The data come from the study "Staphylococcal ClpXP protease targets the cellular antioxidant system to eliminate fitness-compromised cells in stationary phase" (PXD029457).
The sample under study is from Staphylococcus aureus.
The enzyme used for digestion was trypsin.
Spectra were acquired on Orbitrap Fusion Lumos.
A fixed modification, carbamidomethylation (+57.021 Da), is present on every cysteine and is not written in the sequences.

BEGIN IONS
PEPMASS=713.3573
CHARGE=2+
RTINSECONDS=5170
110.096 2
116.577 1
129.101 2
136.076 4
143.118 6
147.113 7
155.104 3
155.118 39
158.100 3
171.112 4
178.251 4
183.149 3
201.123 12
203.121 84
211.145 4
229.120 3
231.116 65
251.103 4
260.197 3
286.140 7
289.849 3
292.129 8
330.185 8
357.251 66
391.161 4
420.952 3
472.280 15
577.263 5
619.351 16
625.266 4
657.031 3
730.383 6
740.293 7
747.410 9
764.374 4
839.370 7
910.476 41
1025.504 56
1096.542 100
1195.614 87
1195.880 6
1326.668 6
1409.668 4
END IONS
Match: VMVADYQFDPLK (prob. 99%)
Backbone bonds with an ion: 11 of 11 | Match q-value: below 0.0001 | Observed mass: 1424.700 Da
What each peak is: 147.113 [y1], 260.197 [y2], 357.251 [y3], 472.280 [y4], 619.351 [y5], 747.410 [y6], 910.476 [y7], 1025.504 [y8], 1096.542 [y9], 1195.614 [y10], 1326.668 [y11], 231.116 [b2], 330.185 [b3], 730.383 [y6-NH3], 203.121 [a2], 183.149 [int(PL-CO)], 211.145 [int(PL)], 286.140 [int(VAD)], 292.129 [int(YQ)], 136.076 [Y immonium]